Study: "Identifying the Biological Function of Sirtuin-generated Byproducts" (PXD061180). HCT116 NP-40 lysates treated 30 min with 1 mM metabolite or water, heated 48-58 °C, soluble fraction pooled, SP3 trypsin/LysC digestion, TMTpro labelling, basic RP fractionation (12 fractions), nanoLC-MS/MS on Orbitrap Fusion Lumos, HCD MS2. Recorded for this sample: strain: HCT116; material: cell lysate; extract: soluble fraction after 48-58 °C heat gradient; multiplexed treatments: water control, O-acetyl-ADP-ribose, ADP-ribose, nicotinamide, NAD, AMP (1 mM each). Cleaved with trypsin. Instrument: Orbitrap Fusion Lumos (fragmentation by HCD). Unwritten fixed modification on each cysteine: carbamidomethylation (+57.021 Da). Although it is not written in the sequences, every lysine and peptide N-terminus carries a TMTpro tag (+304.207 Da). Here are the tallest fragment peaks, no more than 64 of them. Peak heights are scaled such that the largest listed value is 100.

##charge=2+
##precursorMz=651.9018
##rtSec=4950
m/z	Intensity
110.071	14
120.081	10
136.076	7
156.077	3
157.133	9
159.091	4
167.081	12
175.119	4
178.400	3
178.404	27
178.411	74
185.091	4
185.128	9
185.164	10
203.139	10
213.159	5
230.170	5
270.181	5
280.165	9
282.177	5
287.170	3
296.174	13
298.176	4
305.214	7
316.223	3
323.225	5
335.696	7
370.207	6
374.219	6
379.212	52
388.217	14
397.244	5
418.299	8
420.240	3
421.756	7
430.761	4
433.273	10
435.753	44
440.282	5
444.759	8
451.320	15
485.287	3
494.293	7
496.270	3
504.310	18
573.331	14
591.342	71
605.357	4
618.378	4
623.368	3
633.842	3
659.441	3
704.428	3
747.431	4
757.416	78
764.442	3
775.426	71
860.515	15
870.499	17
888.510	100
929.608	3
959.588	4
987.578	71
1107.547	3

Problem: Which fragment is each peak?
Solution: 203.139 y2 +AL | 316.223 y3 +I | 433.273 b1 +Q | 504.310 b2 +A | 591.342 b3 +S | 775.426 b5 +PS | 888.510 b6 +I | 987.578 b7 +V | 185.128 y2-H2O | 573.331 b3-H2O | 757.416 b5-H2O | 870.499 b6-H2O | 747.431 a5 | 860.515 a6 | 959.588 a7 | 167.081 int. SP-H2O | 185.091 int. SP | 185.164 int. IV-CO | 213.159 int. IV | 280.165 int. PSI-H2O | 298.176 int. PSI | 397.244 int. PSIV | 305.214 whole tag

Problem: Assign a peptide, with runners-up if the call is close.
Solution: QASPSIVIAL (very strong)